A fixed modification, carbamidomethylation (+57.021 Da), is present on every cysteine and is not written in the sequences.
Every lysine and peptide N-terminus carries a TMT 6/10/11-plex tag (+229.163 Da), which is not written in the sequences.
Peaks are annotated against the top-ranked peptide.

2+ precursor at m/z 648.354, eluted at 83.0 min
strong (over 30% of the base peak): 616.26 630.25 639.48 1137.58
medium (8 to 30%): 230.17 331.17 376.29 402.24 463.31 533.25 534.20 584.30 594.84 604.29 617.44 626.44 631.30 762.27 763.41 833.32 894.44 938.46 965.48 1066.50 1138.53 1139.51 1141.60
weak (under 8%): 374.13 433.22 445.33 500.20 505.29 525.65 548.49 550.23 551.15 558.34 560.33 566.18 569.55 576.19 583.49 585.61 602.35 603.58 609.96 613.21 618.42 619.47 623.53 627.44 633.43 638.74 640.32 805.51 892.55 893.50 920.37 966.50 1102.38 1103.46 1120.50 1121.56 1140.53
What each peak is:
y1 +K: 376.29
y2 +S: 463.31
y5 +DNA: 763.41
y6 +M: 894.44
y7 +A: 965.48
b1 +T: 331.17
b2 +A: 402.24
b3 +M: 533.25
b5 +DN: 762.27
b6 +A: 833.32
b7 +S: 920.37
y2-H2O: 445.33
b4-H2O: 630.25
a3: 505.29
p-H2O^2: 639.48
y7+i: 966.50
Ranking:
* TAMDNASK | 0.99
Calculated monoisotopic mass: 1294.6957 Da | Cleavages seen: 6 of 7 | Cleavage: one end was not made by the enzyme | Order not fixed by the main ion series: D4-N5

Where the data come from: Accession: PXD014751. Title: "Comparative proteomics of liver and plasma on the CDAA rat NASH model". organism=Rattus norvegicus. Sample details: strain: Han Wistar (RjHan:WI); time: 12 weeks on diet; diet: CDAA and CSAA animals mixed in one TMT plex. Protein digestion was performed with trypsin. Instrument = Orbitrap Fusion Lumos; fragmentation = CID. Fragment masses are of low resolution, good to about 0.5 m/z.